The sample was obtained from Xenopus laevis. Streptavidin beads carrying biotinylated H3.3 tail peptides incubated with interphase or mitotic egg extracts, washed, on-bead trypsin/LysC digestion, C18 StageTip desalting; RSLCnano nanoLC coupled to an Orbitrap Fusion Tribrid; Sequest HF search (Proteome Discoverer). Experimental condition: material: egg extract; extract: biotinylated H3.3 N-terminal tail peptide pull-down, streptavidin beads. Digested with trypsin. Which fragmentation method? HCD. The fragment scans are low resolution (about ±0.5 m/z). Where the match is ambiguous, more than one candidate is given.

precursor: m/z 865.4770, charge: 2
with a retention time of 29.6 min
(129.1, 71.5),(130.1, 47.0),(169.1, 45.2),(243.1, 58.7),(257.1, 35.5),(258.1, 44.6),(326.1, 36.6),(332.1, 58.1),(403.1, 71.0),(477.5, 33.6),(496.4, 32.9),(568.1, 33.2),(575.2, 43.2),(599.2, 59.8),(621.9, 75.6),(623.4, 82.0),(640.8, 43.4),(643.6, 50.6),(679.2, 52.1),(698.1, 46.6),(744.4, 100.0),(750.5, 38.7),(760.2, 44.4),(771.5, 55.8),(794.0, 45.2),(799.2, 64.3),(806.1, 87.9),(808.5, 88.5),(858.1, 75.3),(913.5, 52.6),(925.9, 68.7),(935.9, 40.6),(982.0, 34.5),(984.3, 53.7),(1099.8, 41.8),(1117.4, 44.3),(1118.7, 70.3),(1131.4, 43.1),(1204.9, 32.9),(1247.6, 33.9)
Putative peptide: IELEKGKDAFPVAGQK
Reliability: 99%
PTMs: none
Monoisotopic mass: 1728.9410 Da
Explained intensity: 31%
Backbone bonds with an ion: 8 of 15
Measured neutral mass: 1728.939 Da
Fragment annotation:
243.1: b2
257.1: y2-H2O
332.1: y3
403.1: y4
599.2: y6
623.4: y12++
744.4: y14++
913.5: b8
984.3: b9
1117.4: y11
1131.4: b10